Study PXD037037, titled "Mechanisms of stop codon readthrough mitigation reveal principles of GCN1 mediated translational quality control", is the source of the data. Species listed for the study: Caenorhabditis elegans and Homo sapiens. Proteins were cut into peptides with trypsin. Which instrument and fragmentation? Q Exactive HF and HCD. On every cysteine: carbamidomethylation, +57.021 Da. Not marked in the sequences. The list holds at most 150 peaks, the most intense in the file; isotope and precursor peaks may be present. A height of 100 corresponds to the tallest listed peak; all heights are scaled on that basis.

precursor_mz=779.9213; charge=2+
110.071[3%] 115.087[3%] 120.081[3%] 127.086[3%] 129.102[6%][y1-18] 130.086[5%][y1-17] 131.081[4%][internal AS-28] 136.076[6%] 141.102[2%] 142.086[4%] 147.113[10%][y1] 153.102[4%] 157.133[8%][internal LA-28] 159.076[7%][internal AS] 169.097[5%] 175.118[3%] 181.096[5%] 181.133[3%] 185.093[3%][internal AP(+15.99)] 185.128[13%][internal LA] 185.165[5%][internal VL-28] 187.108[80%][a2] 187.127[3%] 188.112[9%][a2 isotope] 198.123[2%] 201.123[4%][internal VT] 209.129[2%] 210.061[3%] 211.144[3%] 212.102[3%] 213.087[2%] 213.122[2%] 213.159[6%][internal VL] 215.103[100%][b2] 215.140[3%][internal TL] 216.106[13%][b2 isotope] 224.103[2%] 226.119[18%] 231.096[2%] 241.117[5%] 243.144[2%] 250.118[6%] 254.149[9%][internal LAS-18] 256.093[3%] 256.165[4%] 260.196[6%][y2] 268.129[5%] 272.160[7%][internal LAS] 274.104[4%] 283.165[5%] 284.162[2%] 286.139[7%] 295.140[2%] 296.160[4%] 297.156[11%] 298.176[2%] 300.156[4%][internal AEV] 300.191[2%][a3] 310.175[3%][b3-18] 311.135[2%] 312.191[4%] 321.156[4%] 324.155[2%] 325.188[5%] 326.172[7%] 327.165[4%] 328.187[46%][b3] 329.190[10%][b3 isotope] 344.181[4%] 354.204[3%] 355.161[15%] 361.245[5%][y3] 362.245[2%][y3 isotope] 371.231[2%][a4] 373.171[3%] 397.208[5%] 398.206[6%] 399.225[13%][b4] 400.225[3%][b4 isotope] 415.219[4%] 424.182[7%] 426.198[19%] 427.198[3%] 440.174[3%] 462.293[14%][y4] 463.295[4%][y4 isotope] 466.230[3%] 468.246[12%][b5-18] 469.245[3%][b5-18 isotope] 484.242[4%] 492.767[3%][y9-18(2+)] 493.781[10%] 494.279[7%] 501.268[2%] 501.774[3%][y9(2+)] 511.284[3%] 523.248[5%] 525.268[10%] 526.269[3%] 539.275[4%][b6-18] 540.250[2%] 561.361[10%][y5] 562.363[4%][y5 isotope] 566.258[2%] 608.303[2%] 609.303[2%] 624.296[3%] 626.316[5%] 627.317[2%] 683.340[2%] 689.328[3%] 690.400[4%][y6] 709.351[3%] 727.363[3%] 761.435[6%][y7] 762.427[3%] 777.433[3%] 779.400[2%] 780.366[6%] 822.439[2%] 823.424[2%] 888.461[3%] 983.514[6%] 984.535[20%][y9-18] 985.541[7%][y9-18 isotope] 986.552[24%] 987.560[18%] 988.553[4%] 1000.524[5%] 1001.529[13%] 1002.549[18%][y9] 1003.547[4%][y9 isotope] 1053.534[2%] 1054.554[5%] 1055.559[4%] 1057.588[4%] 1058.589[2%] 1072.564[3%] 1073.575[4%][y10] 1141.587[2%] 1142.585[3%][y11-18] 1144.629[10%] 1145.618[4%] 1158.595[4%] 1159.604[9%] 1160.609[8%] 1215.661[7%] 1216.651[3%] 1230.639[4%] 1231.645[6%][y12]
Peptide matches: {"DVLASAP(+15.99)QAEVTTLK": "70%"}